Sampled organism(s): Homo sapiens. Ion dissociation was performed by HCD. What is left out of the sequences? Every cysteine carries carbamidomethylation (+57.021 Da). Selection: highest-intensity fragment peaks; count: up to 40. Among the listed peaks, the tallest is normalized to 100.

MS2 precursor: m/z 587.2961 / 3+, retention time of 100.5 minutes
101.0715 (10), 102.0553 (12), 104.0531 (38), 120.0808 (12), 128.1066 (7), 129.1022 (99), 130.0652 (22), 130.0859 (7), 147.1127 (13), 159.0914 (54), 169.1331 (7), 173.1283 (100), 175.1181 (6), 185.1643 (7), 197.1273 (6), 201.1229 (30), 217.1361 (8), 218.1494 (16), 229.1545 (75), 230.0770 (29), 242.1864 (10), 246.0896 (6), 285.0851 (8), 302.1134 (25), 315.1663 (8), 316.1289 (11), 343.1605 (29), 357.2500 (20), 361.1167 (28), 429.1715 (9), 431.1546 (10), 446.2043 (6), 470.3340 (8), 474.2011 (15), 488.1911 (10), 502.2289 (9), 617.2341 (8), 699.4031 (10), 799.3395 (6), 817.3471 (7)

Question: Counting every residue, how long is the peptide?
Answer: Length: 14 residues.

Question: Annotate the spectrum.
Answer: 229.1545: y2 +PI, 357.2500: y3 +K, 470.3340: y4 +I, 699.4031: y6 +ND, 201.1229: b2 +TV, 502.2289: b4 +WD, 817.3471: b6 +WE, 799.3395: b6-18, 173.1283: a2, 230.0770: int ND, 242.1864: int IK, 246.0896: int MN, 302.1134: int WD, 316.1289: int WE, 343.1605: int NDI, 361.1167: int MND, 431.1546: int DWE, 474.2011: int LMND, 488.1911: int WDW, 617.2341: int WDWE, 102.0553: immonium E, 104.0531: immonium M, 159.0914: immonium W

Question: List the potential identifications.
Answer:
* TVWDWELMNDIKPI (0.99)

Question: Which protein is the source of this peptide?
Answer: Endoplasmin (HSP90B1, P14625), residues 329 to 342.

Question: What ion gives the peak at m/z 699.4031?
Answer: mz=699.4031; ion=y6; description=the last 6 residues (NDIKPI), charge 1+

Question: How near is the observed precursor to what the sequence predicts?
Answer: The error is +0.8 ppm, given a calculated m/z of 587.2956.